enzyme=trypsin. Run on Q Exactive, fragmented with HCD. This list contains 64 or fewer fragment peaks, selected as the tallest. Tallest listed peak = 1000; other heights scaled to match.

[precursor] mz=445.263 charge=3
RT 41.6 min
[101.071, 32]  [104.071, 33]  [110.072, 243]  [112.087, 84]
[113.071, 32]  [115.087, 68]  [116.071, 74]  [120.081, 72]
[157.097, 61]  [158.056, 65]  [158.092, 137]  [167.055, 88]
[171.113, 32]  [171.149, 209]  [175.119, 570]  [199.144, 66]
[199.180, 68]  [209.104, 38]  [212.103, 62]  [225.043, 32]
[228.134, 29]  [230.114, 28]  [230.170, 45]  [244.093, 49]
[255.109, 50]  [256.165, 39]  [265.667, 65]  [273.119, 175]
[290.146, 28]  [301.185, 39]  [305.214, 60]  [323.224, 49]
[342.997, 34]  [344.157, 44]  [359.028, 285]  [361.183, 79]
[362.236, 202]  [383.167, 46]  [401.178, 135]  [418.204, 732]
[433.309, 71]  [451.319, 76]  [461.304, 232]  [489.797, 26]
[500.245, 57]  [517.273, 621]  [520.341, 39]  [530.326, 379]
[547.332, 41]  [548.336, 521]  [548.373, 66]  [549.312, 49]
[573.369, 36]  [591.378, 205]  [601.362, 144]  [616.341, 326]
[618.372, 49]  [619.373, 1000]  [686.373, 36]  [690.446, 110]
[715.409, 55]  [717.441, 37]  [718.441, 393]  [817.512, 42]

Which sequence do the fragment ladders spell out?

Precursor: m/z 445.263; charge: 3+; neutral mass: 1332.767 Da.

y ladder as read from the C-terminus, with water plus a proton (19.018) as the base:
y1 175.119: +156.101 = R
y2 290.146: +115.027 = D
y3 361.183: +71.037 = A
y4 418.204: +57.021 = G
y5 517.273: +99.069 = V
y6 616.341: +99.068 = V
y7 715.409: +99.068 = V
Last y ion to MH+: 618.37 = a gap (residues unknown)

The b ladder begins at 1.007 (a proton) and is read from the N-terminus:
b1 362.236: +361.229 = G with the terminal +304.21
b2 461.304: +99.068 = V
b3 548.336: +87.032 = S
b4 619.373: +71.037 = A
b5 718.441: +99.068 = V
b6 817.512: +99.071 = V

We match the spectrum to (tmtpro)-GVSAVVVGADR, calculated mass 1332.769 Da.

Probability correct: 0.99
Peaks accounted for:
imm R-NH3: 112.087
internal-VG: 157.097
y_1-NH3: 158.092
internal-AV: 171.113
internal-VV-CO: 171.149
y_1: 175.119
internal-VV: 199.144
internal-VGA: 228.134
internal-GAD: 244.093
internal-VVG: 256.165
y_2-NH3: 273.119
y_2: 290.146
cleaved tag: 305.214
y_3-NH3: 344.157
y_3: 361.183
b_1: 362.236
y_4-NH3: 401.178
y_4: 418.204
a_2: 433.309
b_2: 461.304
y_5-NH3: 500.245
y_5: 517.273
a_3: 520.341
b_3-H2O: 530.326
b_3: 548.336
a_4: 591.378
b_4-H2O: 601.362
y_6: 616.341
b_4: 619.373
a_5: 690.446
y_7: 715.409
b_5: 718.441
b_6: 817.512